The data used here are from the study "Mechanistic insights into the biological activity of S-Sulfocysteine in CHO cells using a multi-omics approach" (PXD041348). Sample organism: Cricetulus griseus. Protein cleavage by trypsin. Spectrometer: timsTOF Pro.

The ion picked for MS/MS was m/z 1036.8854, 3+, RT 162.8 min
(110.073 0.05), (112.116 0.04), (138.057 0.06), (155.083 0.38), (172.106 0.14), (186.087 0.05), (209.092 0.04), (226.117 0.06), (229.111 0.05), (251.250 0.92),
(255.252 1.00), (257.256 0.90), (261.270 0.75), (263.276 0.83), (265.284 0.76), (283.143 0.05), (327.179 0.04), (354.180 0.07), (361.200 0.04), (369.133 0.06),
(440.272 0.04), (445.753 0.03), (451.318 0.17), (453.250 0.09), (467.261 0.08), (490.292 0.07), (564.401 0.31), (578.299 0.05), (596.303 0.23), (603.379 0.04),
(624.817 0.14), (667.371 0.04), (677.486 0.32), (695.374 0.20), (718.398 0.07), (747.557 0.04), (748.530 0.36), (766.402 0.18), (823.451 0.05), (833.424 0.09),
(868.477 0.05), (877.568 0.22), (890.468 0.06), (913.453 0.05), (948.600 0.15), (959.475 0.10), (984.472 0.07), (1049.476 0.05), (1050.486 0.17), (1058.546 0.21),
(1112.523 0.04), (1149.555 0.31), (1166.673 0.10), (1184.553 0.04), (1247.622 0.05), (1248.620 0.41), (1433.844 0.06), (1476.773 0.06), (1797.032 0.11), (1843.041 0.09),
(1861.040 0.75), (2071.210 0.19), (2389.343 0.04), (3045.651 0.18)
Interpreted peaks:
| m/z | ion |
|---|---|
| 186.087 | int GAG |
| 226.117 | int PGA |
| 451.318 | y1 |
| 467.261 | int PGAGAI |
| 490.292 | b2 |
| 564.401 | y2 |
| 603.379 | b3 |
| 677.486 | y3 |
| 718.398 | b4 |
| 748.530 | y4 |
| 833.424 | b5 |
| 877.568 | y5 |
| 890.468 | b6 |
| 948.600 | y6 |
| 1050.486 | b7 |
| 1149.555 | b8 |
| 1166.673 | y8 |
| 1248.620 | b9 |
| 1797.032 | y16-CH4SO |
| 1843.041 | y16-H2O |
| 1861.040 | y16 |
Putative IDs:
#1 (tmtpro)-NAIDDGC(cam)VVPGAGAIEVAM(ox)AEALIK(tmtpro), 99%
Elemental formula: C122[13C]14H228N30[15N]4O43S2
Calculated monoisotopic mass: 3107.6492 Da
Precursor error: -4.8 ppm
Cleavages seen: 15 of 24
Precursor neutral mass: 3107.634 Da
Order taken from the database: N1-A2, P10-V17, A18-M19